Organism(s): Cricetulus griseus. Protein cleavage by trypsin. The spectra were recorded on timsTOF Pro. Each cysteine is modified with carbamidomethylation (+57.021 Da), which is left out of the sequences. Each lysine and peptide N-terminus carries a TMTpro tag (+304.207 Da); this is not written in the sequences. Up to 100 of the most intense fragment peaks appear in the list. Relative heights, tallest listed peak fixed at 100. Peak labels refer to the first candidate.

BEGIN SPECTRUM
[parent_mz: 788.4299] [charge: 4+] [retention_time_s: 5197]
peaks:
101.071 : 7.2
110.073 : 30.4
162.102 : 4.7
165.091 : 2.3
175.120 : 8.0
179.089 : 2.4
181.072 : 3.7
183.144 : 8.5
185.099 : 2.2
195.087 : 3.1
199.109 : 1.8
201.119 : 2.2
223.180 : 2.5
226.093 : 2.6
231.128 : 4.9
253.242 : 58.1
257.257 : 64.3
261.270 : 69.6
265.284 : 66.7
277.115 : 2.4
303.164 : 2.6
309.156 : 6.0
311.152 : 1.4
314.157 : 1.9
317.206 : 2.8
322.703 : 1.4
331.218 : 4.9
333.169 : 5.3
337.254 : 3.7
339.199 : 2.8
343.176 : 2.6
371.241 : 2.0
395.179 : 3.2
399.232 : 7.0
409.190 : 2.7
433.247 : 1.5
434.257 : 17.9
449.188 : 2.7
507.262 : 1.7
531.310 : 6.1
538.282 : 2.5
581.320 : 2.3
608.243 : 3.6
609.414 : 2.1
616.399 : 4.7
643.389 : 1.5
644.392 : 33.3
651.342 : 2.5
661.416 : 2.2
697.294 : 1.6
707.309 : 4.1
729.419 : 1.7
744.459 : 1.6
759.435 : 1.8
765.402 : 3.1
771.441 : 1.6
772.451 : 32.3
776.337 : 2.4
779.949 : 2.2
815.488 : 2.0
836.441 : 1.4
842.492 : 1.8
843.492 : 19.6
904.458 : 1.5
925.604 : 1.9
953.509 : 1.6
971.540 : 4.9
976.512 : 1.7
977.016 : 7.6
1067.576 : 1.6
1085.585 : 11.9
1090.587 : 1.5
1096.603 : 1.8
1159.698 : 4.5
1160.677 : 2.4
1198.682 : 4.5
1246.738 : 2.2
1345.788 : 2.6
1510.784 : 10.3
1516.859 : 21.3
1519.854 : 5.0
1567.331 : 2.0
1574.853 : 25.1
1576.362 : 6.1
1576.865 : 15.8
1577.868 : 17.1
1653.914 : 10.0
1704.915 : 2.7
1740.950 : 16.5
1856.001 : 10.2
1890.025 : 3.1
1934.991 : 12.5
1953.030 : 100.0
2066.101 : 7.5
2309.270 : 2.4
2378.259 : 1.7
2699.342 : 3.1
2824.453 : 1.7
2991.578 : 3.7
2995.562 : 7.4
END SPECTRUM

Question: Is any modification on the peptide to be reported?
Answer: No modification to report.

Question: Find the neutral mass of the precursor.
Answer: 3149.690 Da, where the mass equals 4 times (m/z − 1.00728).

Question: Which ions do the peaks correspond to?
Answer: y1 +R at 175.120; y3 +PV at 371.241; y7 at 1159.698; y8 +S at 1246.738; y9 +V at 1345.788; y11 +GN at 1516.859; y12 +H at 1653.914; y13 +S at 1740.950; y14 +D at 1856.001; y15 +P at 1953.030; y15²⁺ at 977.016; y16 +I at 2066.101; y17²⁺ +N at 1090.587; y20³⁺ +QAQ at 836.441; b1 +E at 434.257; b2 +P at 531.310; b3 +L at 644.392; b4 +Q at 772.451; b5 +A at 843.492; b6 +Q at 971.540; b7 +N at 1085.585; b8 +I at 1198.682; y15-H2O at 1934.991; b7-H2O at 1067.576; a3 at 616.399; a4 at 744.459; internal-HG at 195.087; internal-PDSHGN at 608.243; Q immonium at 101.071; H immonium at 110.073

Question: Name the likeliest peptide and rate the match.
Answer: EPLQAQNIPDSHGNVSPQMKPVR
Assignment confidence: confident, 99%

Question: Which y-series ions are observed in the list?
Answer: y1, y3, y7, y8, y9, y11, y12, y13, y14, y15, y16, y17 and y20.

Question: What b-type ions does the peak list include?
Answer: b1, b2, b3, b4, b5, b6, b7 and b8.

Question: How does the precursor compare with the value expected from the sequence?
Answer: The error is +0.1 ppm, given a calculated m/z of 788.4298.

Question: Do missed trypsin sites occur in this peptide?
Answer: Missed sites: 0.